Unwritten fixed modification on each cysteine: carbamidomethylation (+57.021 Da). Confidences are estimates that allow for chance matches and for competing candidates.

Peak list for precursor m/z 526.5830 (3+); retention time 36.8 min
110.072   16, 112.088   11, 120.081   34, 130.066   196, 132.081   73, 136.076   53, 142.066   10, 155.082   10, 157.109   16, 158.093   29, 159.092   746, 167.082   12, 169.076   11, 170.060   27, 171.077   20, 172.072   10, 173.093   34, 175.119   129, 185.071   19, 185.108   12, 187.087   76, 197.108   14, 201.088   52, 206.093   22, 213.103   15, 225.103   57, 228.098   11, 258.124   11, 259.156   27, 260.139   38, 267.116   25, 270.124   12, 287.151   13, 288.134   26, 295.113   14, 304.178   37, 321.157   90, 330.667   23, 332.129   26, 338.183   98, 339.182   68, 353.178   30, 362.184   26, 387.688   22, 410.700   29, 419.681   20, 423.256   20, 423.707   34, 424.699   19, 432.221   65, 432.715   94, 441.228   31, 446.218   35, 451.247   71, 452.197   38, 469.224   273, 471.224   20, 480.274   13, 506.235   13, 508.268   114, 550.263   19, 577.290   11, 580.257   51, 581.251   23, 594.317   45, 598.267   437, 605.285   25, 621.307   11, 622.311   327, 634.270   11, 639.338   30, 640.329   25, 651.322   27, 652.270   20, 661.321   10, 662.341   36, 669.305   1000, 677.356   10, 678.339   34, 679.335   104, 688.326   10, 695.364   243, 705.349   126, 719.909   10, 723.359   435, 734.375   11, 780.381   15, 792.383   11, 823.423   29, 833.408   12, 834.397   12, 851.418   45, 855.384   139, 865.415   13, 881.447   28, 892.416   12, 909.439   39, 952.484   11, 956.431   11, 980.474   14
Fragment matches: y1 175.119, y2 338.183, y3 469.224, y4 598.267, y5 669.305, y6 855.384, y7 956.431, b2 304.178, b3 451.247, b4 508.268, b5 622.311, b6 723.359, b6(2+) 362.184, b7 909.439, b8 980.474, y1-H2O 157.109, y1-NH3 158.093, y2-NH3 321.157, y3-NH3 452.197, y4-H2O 580.257, y6-NH3(2+) 419.681, b2-NH3 287.151, b5-NH3 605.285, b6-H2O 705.349, b6-H2O(2+) 353.178, b7-NH3 892.416, b7-H2O(2+) 446.218, a3 423.256, a4 480.274, a5 594.317, a6 695.364, a7 881.447, a8 952.484, internal-GN 172.072, internal-AE-CO 173.093, internal-AE 201.088, internal-WA 258.124, internal-TW-CO 260.139, internal-MY-CO 267.116, internal-TW-H2O 270.124, internal-TW 288.134, internal-MY 295.113, internal-AEM 332.129, Imm-R-NH3 112.088, Imm-F 120.081, Imm-Y 136.076, Imm-W 159.092
Sequences that fit: {"RFFGNTWAEMYR": "99%"}
Modified residues: none
Formula: C73H100N20O18S
Explained intensity: 76%
Bonds covered: 10 of 11
Organism: Homo sapiens

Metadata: Taxonomy: Homo sapiens. Which fragmentation method? HCD.